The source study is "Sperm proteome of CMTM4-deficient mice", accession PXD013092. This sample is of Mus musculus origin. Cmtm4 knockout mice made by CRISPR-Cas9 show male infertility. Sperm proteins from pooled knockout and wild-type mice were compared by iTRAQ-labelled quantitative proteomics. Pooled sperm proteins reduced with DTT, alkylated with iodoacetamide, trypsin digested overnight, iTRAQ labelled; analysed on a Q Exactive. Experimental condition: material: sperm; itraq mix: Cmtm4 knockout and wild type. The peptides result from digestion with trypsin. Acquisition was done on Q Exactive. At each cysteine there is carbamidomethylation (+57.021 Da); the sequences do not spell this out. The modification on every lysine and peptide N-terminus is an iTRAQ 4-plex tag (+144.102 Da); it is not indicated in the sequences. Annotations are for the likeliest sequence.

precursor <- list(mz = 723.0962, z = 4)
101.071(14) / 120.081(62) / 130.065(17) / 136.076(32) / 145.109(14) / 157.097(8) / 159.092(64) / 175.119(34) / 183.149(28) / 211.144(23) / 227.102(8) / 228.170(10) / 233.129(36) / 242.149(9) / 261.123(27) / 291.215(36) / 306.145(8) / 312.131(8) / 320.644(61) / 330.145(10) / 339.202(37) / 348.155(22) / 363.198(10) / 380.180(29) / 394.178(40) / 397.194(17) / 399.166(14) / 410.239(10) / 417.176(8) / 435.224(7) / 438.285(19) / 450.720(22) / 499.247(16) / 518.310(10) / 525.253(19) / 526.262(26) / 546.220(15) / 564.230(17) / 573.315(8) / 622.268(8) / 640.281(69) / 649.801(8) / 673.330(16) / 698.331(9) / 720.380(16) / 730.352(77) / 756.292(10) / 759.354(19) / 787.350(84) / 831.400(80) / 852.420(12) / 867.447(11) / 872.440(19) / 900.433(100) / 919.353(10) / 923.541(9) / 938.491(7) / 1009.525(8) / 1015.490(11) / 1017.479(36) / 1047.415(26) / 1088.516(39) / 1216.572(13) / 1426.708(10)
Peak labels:
* 101.071 = imm. Q
* 120.081 = imm. F
* 136.076 = imm. Y
* 145.109 = whole tag
* 159.092 = imm. W
* 175.119 = y1
* 183.149 = LP-CO internal
* 211.144 = LP internal
* 227.102 = EP internal
* 233.129 = PY-CO internal
* 242.149 = LQ internal
* 261.123 = PY internal
* 306.145 = TGF internal
* 312.131 = b4-NH3^2
* 320.644 = b4^2
* 330.145 = PYS-H2O internal
* 339.202 = PLQ internal
* 348.155 = PYS internal
* 363.198 = y3
* 394.178 = b5^2
* 397.194 = b2
* 410.239 = PLQA internal
* 450.720 = b6^2
* 499.247 = b7^2
* 525.253 = b3
* 526.262 = y4
* 564.230 = PYSSE internal
* 622.268 = b4-H2O
* 640.281 = b4
* 673.330 = y5
* 730.352 = y6
* 759.354 = a5
* 787.350 = b5
* 831.400 = y7
* 872.440 = a6
* 900.433 = b6
* 1017.479 = y8
* 1088.516 = y9
* 1216.572 = y10
* 1426.708 = y12
ID: DHQDFLPYSSEPLQAWTGFYTSR 99%
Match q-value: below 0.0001; Neutral mass: 2888.356 Da; Residues whose order the peaks leave open: D1-H2, Y8-E11, P12-L13, T21-S22